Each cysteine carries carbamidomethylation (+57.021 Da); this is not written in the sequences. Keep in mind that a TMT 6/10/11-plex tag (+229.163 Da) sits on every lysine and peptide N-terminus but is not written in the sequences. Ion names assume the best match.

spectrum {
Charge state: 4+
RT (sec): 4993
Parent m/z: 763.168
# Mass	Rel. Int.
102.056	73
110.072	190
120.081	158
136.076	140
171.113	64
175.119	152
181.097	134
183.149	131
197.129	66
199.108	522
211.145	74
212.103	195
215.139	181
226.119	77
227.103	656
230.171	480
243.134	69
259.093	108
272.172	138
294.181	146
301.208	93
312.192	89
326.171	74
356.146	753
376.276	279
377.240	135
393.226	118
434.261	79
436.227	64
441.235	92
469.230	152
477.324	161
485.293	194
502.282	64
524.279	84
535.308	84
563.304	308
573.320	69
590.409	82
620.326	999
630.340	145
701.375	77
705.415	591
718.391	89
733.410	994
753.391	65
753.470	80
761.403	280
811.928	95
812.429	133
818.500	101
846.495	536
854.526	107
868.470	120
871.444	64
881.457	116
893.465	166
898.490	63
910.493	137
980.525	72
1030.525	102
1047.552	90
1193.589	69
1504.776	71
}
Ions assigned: y(1) +R 175.119; y(2) +P 272.172; y(7) 910.493; y(8) +H 1047.552; y(8) 2+ 524.279; y(12) 2+ 761.403; y(13) 2+ +T 811.928; y(14) 2+ +L 868.470; b(1) +F 377.240; b(2) +G 434.261; b(3) +E 563.304; b(4) +G 620.326; b(5) +L 733.410; b(6) +L 846.495; y(7)-NH3 893.465; y(8)-NH3 1030.525; y(9)-NH3 1193.589; y(12)-NH3 1504.776; y(16)-H2O 2+ 980.525; a(3) 535.308; a(5) 705.415; a(6) 818.500; internal GL 171.113; internal TP-H2O 181.097; internal LP-CO 183.149; internal LT-H2O 197.129; internal TP 199.108; internal LP 211.145; internal LT 215.139; internal PE 227.103; internal EI 243.134; internal EE 259.093; internal LTP-H2O 294.181; internal LTP 312.192; internal PEE 356.146; internal LPEE 469.230; immonium E 102.056; immonium H 110.072; immonium F 120.081; immonium Y 136.076; whole tag 230.171; y(13) 2+ 13C 812.429
Hits:
1. FGEGLLPEEILTPTLYHGYYVRPR: 99%
PTMs: only the fixed ones | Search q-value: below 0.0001 | Protein match: Heat shock protein beta-2 (Hspb2, Q99PR8) | Taxon: Mus musculus | Precursor neutral mass: 3048.643 Da | Stretches of unproven order: P7-I10, P13-Y16, G18-R22

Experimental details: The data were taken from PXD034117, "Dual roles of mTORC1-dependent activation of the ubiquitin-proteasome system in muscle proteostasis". The specimen is from Mus musculus. The sample: material: skeletal muscle. Digested with trypsin. Spectrometer: Q Exactive HF.